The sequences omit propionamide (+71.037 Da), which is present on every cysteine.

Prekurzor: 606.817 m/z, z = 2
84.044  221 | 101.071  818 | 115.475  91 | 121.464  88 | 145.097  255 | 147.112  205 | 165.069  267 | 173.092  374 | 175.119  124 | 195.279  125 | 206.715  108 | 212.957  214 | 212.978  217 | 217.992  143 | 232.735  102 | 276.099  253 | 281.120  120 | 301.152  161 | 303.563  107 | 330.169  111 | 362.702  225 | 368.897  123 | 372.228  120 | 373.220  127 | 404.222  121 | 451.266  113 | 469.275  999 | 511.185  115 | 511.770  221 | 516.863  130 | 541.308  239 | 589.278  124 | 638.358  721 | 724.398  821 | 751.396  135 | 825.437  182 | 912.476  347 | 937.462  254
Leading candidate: TAQSTPSAPPQK
Certainty: 99%
Lower-ranked matches: none found
Modified residues: none; Elemental formula: C51H85N15O19; Intensity explained: 55%; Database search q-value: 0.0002; Observed mass: 1211.619 Da
Assignments: 147.11 = y1 +K | 469.28 = y4 +PPQ | 724.40 = y7 +PSA | 362.70 = y7^2 | 825.44 = y8 +T | 912.48 = y9 +S | 173.09 = b2 +TA | 301.15 = b3 +Q | 451.27 = y4-H2O | 404.22 = y8-H2O^2 | 511.77 = y10-H2O^2 | 145.10 = a2 | 84.04 = immonium Q-NH3 | 101.07 = immonium Q

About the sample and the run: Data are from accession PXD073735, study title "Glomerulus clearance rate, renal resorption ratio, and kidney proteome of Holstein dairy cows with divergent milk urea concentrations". Organism: Bos taurus. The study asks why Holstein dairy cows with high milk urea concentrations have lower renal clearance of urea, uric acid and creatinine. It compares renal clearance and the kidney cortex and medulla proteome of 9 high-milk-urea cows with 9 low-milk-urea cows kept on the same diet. Sample details: strain: German Holstein; material: kidney cortex and medulla; medium: total mixed ration, 15% crude protein. The proteins had been digested by trypsin. Instrument of acquisition: Q Exactive HF.